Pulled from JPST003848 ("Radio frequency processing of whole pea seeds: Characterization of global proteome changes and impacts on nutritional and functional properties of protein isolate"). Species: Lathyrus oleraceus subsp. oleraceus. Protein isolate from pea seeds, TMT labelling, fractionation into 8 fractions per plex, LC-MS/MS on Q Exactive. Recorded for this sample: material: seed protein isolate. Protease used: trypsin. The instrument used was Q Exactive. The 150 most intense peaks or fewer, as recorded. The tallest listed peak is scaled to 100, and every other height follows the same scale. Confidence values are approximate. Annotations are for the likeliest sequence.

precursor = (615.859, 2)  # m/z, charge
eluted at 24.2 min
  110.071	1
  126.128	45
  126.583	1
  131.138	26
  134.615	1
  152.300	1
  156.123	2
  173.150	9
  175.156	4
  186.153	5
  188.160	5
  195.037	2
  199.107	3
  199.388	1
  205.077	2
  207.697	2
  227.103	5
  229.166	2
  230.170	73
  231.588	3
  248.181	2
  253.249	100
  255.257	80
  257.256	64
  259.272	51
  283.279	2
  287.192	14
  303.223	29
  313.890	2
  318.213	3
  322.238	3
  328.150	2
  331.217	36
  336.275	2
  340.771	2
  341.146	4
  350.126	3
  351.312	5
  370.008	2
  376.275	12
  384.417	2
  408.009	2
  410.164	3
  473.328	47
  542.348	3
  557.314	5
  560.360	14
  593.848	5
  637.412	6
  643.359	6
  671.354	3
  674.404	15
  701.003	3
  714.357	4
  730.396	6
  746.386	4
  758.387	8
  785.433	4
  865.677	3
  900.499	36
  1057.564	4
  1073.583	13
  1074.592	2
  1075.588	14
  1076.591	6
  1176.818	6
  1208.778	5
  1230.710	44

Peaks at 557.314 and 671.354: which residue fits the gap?
Gap of 114.040 observed, consistent with residue mass 114.043 for asparagine (N).

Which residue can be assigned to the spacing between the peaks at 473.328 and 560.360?
The residue matching the gap of 87.032 is serine (S), residue mass 87.032.

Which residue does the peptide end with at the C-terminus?
Lysine (K).

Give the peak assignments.
y1+ +K(tmt) 376.275; y2+ +P 473.328; y3+ +S 560.360; y4+ +N 674.404; y6+ +PE 900.499; b1+ +(tmt)-T 331.217; b3+ +PE 557.314; b4+ +N 671.354; b5+ +S 758.387; y3-H2O+ 542.348; y5-H2O+ 785.433; a1+ 303.223; a4+ 643.359; a5+ 730.396; precursor+ 1230.710; PEN internal 341.146; whole tag 230.170; tag reporter 126.128; tag reporter 131.138

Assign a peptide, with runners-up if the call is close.
(tmt)-TPENSPK(tmt) (prob. 0.98)

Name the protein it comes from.
RanBD1 domain-containing protein (KIW84_077119, A0A9D4W018, Pisum sativum), residues 421 to 427.

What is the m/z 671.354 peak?
m/z 671.354 represents b4+, namely the first 4 residues (TPEN), charge 1+.

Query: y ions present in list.
y1, y2, y3, y4 and y6.

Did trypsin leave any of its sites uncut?
It has none.